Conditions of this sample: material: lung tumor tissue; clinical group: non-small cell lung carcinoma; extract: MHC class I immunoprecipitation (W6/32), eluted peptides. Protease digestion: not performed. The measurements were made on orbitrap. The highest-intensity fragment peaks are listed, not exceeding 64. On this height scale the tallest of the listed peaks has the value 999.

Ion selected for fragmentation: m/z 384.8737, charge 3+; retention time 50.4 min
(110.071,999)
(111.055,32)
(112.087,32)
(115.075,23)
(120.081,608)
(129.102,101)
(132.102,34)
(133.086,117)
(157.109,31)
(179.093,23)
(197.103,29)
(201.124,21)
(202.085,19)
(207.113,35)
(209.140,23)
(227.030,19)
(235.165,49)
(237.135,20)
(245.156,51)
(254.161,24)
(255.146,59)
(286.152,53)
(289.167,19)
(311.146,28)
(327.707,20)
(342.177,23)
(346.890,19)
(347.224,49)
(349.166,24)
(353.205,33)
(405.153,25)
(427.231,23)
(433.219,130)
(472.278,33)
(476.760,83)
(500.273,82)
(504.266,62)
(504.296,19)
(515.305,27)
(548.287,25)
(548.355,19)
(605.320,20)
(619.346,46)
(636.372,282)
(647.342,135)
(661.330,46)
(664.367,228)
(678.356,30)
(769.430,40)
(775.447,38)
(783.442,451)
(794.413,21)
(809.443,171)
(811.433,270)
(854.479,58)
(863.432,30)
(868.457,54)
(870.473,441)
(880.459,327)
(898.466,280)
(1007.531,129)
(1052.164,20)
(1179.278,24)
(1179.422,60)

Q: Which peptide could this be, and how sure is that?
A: RRGFFFSHV [99%]

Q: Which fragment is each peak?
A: H immonium = 110.071, R-NH3 immonium = 112.087, F immonium = 120.081, b2++ = 157.109, y2-H2O = 237.135, y2 = 255.146, y3 = 342.177, b3-NH3 = 353.205, b4-NH3 = 500.273, a5 = 636.372, b5-NH3 = 647.342, b5 = 664.367, a6 = 783.442, b6-NH3 = 794.413, b6 = 811.433, a7 = 870.473, b7-H2O = 880.459, b7 = 898.466